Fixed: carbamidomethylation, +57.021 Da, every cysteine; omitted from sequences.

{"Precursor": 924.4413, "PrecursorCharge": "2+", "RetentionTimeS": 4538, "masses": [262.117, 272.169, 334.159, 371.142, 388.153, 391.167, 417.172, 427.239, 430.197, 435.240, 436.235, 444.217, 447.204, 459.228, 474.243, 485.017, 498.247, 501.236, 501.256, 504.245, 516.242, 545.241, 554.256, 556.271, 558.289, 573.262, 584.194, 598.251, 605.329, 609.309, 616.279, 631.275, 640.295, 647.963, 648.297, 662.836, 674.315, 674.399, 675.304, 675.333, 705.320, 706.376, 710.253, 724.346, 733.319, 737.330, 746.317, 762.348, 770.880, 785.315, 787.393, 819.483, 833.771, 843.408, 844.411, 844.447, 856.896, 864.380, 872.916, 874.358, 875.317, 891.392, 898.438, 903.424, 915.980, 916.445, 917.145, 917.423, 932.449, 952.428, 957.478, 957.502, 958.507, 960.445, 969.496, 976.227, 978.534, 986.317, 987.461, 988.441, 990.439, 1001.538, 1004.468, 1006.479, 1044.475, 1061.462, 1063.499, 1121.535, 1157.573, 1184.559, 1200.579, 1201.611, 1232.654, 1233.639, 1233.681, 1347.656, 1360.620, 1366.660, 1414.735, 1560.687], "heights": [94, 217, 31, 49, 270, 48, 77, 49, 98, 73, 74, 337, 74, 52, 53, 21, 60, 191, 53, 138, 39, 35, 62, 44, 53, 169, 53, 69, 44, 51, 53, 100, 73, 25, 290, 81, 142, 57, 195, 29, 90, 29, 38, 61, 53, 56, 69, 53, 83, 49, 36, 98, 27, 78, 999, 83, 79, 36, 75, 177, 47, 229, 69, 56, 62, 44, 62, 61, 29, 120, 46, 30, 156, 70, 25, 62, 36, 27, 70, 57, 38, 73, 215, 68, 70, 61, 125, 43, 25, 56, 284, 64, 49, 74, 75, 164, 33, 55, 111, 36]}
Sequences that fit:
1. DASNLFNEIGLTEGDPR - 99%
Modified residues: none; Formula: C78H122N22O30; Calculated mass: 1846.8697 Da; Intensity explained: 47%; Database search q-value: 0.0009; Precursor neutral mass: 1846.868 Da; Cleavage: one end was not made by the enzyme; Stretches of unproven order: D1-N4, G14-D15, P16-R17
Explained peaks: 272.17 -> y2+, 444.22 -> y4+, 573.26 -> y5+, 674.32 -> y6+, 787.39 -> y7+, 844.41 -> y8+, 957.50 -> y9+, 1200.58 -> y11+, 1347.66 -> y12+, 388.15 -> b4+, 501.24 -> b5+, 648.30 -> b6+, 762.35 -> b7+, 891.39 -> b8+, 1004.47 -> b9+, 631.28 -> b6-NH3+, 874.36 -> b8-NH3+, 987.46 -> b9-NH3+, 1044.48 -> b10-NH3+, 262.12 -> internal-FN, 504.25 -> internal-LFNE

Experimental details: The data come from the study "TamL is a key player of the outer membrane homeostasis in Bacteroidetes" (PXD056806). The biological material was derived from Flavobacterium johnsoniae. Sample conditions: medium: CYE medium. Digest: trypsin. The measurements were made on timsTOF Pro.